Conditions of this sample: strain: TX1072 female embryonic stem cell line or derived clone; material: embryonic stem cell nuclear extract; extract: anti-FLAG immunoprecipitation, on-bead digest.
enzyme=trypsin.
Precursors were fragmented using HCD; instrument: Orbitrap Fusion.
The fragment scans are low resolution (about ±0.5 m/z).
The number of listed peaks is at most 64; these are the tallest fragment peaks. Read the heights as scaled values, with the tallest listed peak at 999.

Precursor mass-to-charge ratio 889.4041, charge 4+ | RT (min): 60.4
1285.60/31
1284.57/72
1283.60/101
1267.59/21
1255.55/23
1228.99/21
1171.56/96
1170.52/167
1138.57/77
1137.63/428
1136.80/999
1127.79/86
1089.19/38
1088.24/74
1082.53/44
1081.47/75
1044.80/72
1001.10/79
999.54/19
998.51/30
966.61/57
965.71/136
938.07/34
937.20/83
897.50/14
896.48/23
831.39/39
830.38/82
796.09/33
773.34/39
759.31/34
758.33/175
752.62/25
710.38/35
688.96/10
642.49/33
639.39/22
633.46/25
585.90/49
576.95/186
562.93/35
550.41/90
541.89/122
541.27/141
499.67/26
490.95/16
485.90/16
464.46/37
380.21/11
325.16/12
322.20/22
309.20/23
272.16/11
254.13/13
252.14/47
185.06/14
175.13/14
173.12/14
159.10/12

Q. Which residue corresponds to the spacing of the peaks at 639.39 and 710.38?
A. The interval measures 70.99 and matches alanine (A), residue mass 71.04.

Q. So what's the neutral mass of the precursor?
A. 3553.587 Da, calculated as (m/z − 1.00728) × 4.

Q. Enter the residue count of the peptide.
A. Residue count: 34.

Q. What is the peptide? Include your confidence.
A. DRWDEAGPATALPSSAGPGQGHEADGQWATSEFR
Assignment confidence: 0.99

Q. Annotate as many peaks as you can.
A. 175.13 y1 +R, 322.20 y2 +F, 639.39 y5 +TSE, 710.38 y6 +A, 896.48 y7 +W, 1267.59 y11, 937.20 y17²⁺, 965.71 y18²⁺ +G, 1001.10 y19²⁺ +A, 1088.24 y21²⁺ +SS, 1136.80 y22²⁺ +P, 272.16 b2 +DR, 773.34 b6, 830.38 b7 +G, 998.51 b9 +PA, 499.67 b9²⁺, 550.41 b10²⁺ +T, 1170.52 b11 +A, 585.90 b11²⁺, 1283.60 b12 +L, 642.49 b12²⁺, 576.95 b11-H2O²⁺, 541.27 y9²⁺ or b10-H2O²⁺, 1127.79 b33³⁺ or y22-H2O²⁺, 159.10 imm. W, 831.39 b7+i, 897.50 y7+i, 999.54 b9+i, 1171.56 b11+i, 1284.57 b12+i